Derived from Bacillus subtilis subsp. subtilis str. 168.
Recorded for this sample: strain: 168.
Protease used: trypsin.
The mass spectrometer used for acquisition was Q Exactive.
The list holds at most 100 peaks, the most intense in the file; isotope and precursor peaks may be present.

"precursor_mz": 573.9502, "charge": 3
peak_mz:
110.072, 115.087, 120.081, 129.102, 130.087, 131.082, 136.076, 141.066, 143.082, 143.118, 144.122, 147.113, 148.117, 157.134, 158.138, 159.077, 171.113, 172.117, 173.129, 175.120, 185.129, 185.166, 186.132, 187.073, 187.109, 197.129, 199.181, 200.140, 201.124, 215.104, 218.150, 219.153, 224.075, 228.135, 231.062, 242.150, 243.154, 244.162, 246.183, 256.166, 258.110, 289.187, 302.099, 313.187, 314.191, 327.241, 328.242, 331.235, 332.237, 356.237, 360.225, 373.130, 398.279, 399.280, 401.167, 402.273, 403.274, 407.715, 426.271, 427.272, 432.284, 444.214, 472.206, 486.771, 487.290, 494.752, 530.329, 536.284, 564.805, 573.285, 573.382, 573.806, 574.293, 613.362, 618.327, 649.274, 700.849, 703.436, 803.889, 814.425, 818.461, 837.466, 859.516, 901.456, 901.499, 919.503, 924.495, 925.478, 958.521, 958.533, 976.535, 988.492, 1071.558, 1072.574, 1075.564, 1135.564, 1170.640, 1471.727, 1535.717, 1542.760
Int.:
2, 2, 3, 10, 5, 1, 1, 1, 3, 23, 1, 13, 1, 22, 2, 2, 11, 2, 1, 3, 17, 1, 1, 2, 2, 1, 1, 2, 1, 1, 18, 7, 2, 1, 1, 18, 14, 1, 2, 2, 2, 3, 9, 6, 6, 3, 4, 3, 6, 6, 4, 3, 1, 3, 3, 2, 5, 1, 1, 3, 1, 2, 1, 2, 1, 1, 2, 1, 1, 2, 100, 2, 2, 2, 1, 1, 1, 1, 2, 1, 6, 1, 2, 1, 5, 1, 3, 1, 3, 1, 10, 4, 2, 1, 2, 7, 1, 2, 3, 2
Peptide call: IAADDVFSSHM[Oxidation]AVAAAK
Certainty: firm
Other candidates: -
PTMs: oxidation on M11
Formula: C74H118N20O25S
Precursor mass error: -0.6 ppm
Cleavages seen: 12 of 16
Source protein: Beta-ketoacyl-[acyl-carrier-protein] synthase III 1 (fabHA, O34746)
Neutral mass: 1718.829 Da
Stretches of unproven order: D4-V6, H10-M11, A12-V13
Matched peaks: 110.072 = immonium H, 120.081 = immonium F, 129.102 = y1-H2O, 130.087 = y1-NH3, 147.113 = y1, 148.117 = y1 isotope, 157.134 = a2, 158.138 = a2 isotope, 185.129 = b2, 186.132 = b2 isotope, 200.140 = y2-H2O, 201.124 = y2-NH3, 218.150 = y2, 242.150 = internal AVA, 256.166 = b3, 258.110 = internal AAD, 289.187 = y3, 302.099 = internal ADD, 313.187 = internal AVAA, 360.225 = y4, 401.167 = internal ADDV, 407.715 = y8 2+, 494.752 = y10 2+, 530.329 = y6, 803.889 = y16 2+, 814.425 = y8, 901.456 = y9, 924.495 = y10-CH4SO, 988.492 = y10, 1071.558 = y11-CH4SO, 1135.564 = y11, 1471.727 = y15-CH4SO, 1535.717 = y15, 1542.760 = y16-CH4SO